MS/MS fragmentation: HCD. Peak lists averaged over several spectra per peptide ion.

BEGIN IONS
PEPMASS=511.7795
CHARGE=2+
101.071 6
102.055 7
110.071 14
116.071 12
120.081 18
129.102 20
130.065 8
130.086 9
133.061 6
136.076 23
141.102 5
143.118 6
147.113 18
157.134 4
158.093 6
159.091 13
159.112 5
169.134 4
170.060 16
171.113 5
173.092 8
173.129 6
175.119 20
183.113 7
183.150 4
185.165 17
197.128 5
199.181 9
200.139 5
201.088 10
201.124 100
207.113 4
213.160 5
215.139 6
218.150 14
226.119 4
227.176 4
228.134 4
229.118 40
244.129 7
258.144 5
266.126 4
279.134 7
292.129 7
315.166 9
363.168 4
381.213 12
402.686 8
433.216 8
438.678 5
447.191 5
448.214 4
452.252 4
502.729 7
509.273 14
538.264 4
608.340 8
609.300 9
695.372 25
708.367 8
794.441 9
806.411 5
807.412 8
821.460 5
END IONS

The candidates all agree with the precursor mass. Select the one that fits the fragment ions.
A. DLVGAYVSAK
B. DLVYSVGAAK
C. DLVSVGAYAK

Option C. b and y ions matched to peaks: 5 for A, 5 for B and 9 for C.

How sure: 0.99
Peak identities:
ion	m/z
y1-H2O	129.102
y1-NH3	130.086
immonium Y	136.076
y1	147.113
int(LV-CO)	185.165
y2-H2O	200.139
a2	201.124
int(LV)	213.160
y2	218.150
int(SVG-H2O)	226.119
int(VGA)	228.134
b2	229.118
int(SVG)	244.129
int(GAY)	292.129
int(SVGA)	315.166
int(GAYA)	363.168
y3	381.213
y4	452.252
y5	509.273
y6	608.340
y7	695.372
y8	794.441